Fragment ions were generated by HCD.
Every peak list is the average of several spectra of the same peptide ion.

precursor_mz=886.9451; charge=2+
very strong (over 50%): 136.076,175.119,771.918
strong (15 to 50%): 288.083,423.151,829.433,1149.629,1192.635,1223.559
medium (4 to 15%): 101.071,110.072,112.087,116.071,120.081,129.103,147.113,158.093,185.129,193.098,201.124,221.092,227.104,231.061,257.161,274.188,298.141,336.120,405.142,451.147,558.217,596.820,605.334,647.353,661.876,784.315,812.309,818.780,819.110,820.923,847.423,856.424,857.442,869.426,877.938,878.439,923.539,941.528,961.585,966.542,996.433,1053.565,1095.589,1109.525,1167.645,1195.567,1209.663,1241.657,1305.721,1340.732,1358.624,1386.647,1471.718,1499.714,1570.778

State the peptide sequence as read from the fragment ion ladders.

Precursor at m/z 886.9451 and 2+, hence neutral mass 1771.876 Da.

The y series goes from the C-terminus, and its starting value is water plus a proton (19.018):
y1 175.119: +156.101 = R
y2 274.188: +99.069 = V
y(n) 961.585: +687.397 = an unresolved gap
y(n) 1209.663: +248.078 = a gap that could be M(+15.99) + T
Delta (MH+ - last y): 563.22 = an unresolved gap

b series, read from the N-terminus, beginning at a proton (1.007):
b2 231.061: +230.054 = possibly D + D
b3 288.083: +57.022 = G
b4 451.147: +163.064 = Y
b(n) 812.309: +361.162 = an unresolved gap
b(n) 996.433: +184.124 = a gap that could be A + L/I
b(n) 1109.525: +113.092 = L/I
b(n) 1223.559: +114.034 = N
b(n) 1499.714: +276.155 = a gap that could be L/I + Y
From the end of the b ladder to the whole peptide (MH+, less water): 255.16 = a gap that could be R + V

Joining the ladders at b 451.147 and y 1209.663: 113.08 = L/I

These steps get as far as [230.054 Da]GYL[248.078 Da][184.124 Da]LN[276.155 Da]VR, leaving the gaps open. Mass does not tell L from I, so L stands for either.

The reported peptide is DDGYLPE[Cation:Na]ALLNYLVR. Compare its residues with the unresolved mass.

230.054: DD, 230.054 by calculation
248.078: PE[Cation:Na], 248.077 by calculation
184.124: AL, 184.121 by calculation
276.155: YL, 276.147 by calculation
The whole peptide comes to 1771.876 Da, against 1771.876 measured.

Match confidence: 99%
Matched peaks:
112.087  immonium R-NH3
136.076  immonium Y
158.093  y1-NH3
175.119  y1
185.129  int AL
193.098  int GY-CO
221.092  int GY
231.061  b2
257.161  y2-NH3
274.188  y2
288.083  b3
336.120  int DGY
423.151  a4
451.147  b4
596.820  y10-NH3++
605.334  y10++
647.353  y5-NH3
661.876  y11++
771.918  y13++
784.315  a7
812.309  b7
820.923  y14-NH3++
829.433  y14++
877.938  precursor-H2O++
878.439  precursor-NH3++
961.585  y8
996.433  b9
1095.589  y9-NH3
1109.525  b10
1192.635  y10-NH3
1195.567  a11
1209.663  y10
1223.559  b11
1305.721  y11-NH3
1471.718  a13
1499.714  b13